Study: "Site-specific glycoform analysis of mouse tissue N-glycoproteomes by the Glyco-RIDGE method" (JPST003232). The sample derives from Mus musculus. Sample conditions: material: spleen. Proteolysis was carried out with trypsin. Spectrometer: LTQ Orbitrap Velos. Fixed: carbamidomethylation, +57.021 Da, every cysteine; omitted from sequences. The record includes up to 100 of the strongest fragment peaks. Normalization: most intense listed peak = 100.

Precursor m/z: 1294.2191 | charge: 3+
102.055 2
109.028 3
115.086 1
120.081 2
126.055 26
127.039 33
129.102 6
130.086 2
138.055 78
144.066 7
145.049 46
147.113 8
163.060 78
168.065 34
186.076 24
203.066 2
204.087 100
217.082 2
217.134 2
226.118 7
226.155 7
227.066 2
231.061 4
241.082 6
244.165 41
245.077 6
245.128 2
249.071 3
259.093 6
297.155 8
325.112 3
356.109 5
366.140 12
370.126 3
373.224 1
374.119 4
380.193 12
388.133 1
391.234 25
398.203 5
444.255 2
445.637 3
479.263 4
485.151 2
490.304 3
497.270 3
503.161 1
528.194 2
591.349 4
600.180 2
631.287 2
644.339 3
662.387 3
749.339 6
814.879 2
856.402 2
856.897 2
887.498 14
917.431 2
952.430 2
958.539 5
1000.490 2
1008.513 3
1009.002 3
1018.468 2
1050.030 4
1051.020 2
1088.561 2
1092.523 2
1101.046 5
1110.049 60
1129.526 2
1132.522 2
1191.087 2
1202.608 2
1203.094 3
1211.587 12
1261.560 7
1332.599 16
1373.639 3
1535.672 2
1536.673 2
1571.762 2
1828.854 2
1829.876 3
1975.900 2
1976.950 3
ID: RSN(HexNAc2Hex9)STPATNEAPQATVFPK (fairly high, 90%)
Mods: an N-glycan of composition HexNAc2Hex9 on N3 | Monoisotopic mass: 3879.6414 Da | Bonds covered: 8 of 18 | Protein: H-2 class II histocompatibility antigen, A-B alpha chain (H2-Aa, P14434) | Residues: 103-121 | Taxon: Mus musculus | Precursor neutral mass: 3879.635 Da
Ions assigned:
y1 +K 147.113
y2 +P 244.165
y3 +F 391.234
y4 +V 490.304
y5 +T 591.349
y6 +A 662.387
y8 +PQ 887.498
y8²⁺ 444.255
y9 +A 958.539
b11 1129.526
y1-H2O 129.102
y1-NH3 130.086
y2-H2O 226.155
y3-H2O 373.224
ox HexNAc fragment 138.055
ox HexNAc fragment 144.066
ox HexNAc-2H2O 168.065
ox HexNAc-H2O 186.076
ox HexNAc 204.087
ox HexHexNAc 366.140
ox Hex2HexNAc 528.194
Y0²⁺ 1008.513
Y1²⁺ 1110.049
Y2²⁺ 1211.587
Y4²⁺ 1373.639
int. FP-CO 217.134
int. PQ 226.118
int. FP 245.128
int. APQ 297.155
int. PQAT 398.203
int. PQATV 497.270
int. PQATVF 644.339
immonium E 102.055
immonium F 120.081